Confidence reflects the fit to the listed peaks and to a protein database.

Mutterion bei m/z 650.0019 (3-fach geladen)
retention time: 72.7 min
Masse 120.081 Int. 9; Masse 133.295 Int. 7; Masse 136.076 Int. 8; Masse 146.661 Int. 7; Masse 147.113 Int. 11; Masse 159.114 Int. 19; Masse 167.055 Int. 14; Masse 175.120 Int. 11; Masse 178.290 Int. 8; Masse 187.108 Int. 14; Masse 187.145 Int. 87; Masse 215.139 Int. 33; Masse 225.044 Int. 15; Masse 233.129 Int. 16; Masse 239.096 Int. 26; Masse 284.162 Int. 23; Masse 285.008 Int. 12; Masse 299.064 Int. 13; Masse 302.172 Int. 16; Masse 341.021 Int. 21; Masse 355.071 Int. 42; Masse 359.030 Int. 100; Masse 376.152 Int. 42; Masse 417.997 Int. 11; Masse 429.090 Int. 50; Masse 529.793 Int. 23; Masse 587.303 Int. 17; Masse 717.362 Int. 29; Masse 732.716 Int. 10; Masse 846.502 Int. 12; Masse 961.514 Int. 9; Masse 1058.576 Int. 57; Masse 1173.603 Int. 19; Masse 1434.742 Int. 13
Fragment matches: 147.11 = y1 +K | 846.50 = y7 | 961.51 = y8 +D | 1058.58 = y9 +P | 529.79 = y9++ | 1173.60 = y10 +D | 587.30 = y10++ | 717.36 = y12++ +PY | 215.14 = b2 +TL | 302.17 = b3 +S | 284.16 = b3-H2O | 187.15 = a2 | 159.11 = SV-CO internal | 187.11 = SV internal | 376.15 = PYD internal | 136.08 = imm. Y
Proposed sequence: TLSVNPYDPDTVKELEK (firm)
Mods: none | Formula: C86H138N20O31 | Mass error: +0.1 ppm | Intensity explained: 52% | Bonds covered: 8 of 16 | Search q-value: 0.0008

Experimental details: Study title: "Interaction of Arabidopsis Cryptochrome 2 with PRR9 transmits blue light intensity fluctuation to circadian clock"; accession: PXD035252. The sample derives from Arabidopsis thaliana. Two-week-old PRR9:PRR9-GFP seedlings, 5 h blue light; GFP-Trap immunoprecipitation, on-bead trypsin digestion; 20 cm EASY-Spray C18 nanoLC, 75 min gradient; Orbitrap Fusion Lumos DDA with HCD; Proteome Discoverer 2.4 with phosphorylation as variable modification. Sample conditions: genotype: PRR9:PRR9-GFP transgenic; material: seedlings; treatment: blue light 40 µmol m-2 s-1; time: 5 h blue light from ZT0 (ZT5); medium: MS medium with 3% sucrose; extract: GFP-Trap immunoprecipitation of PRR9-GFP, on-bead trypsin digest. Protease: trypsin. These are HCD spectra acquired on Orbitrap Fusion Lumos.